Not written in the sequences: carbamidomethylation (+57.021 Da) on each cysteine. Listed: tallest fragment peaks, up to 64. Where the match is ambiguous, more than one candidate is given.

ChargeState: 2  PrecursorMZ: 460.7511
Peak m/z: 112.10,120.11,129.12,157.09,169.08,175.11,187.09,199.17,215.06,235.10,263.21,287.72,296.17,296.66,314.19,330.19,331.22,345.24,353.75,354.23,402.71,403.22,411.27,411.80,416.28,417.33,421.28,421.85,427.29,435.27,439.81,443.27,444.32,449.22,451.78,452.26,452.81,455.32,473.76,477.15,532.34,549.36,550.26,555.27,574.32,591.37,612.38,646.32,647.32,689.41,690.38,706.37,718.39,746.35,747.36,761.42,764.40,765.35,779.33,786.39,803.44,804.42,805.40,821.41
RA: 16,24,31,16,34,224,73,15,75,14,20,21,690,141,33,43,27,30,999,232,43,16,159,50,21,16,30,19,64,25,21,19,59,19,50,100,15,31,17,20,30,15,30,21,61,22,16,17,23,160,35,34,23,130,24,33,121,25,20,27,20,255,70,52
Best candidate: VDDFLRR
Est. probability: 99%
Modified residues: none | Formula: C40H65N13O12 | Mass error: +0.1 ppm | Source protein: YTH domain-containing protein 1 (YTHDC1, Q96MU7) | Protein positions: 660-666 | Protein's organism: Homo sapiens | Residues the ladder does not order: none
Ions assigned: {"120.11": "immonium F", "175.11": "y(1)+", "187.09": "a(2)+", "215.06": "b(2)+", "296.17": "y(4)++", "314.19": "y(2)-NH3+", "330.19": "b(3)+", "331.22": "y(2)+", "353.75": "y(5)++", "411.27": "y(6)++", "427.29": "y(3)-NH3+", "444.32": "y(3)+", "451.78": "prec-H2O++", "477.15": "b(4)+", "574.32": "y(4)-NH3+", "591.37": "y(4)+", "689.41": "y(5)-NH3+", "690.38": "y(5)-NH3+ iso1", "706.37": "y(5)+", "718.39": "a(6)+", "746.35": "b(6)+", "747.36": "b(6)+ iso1", "803.44": "y(6)-H2O+", "804.42": "y(6)-NH3+", "805.40": "y(6)-NH3+ iso1", "821.41": "y(6)+"}

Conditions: Material from Homo sapiens was analysed. Proteins were digested with trypsin. Acquisition details: instrument Orbitrap Fusion Lumos, fragmentation HCD. Fragments were measured at unit resolution, so match them within 0.5 m/z.